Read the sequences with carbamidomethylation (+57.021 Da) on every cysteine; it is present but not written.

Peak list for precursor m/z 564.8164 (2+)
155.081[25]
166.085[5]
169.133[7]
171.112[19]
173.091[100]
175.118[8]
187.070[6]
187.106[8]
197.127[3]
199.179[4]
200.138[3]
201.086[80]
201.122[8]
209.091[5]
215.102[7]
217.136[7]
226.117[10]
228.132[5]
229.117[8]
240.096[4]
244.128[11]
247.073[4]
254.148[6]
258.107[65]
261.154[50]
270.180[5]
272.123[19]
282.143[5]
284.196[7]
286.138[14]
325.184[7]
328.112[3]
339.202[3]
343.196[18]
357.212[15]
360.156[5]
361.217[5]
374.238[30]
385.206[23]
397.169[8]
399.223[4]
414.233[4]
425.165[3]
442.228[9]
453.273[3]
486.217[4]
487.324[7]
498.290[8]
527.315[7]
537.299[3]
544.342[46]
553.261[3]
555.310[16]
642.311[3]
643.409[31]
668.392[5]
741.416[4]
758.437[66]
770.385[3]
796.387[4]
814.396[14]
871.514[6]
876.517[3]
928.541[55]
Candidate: unassigned
Observed mass: 1127.618 Da

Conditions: enzyme=trypsin. Spectra were acquired on Q Exactive.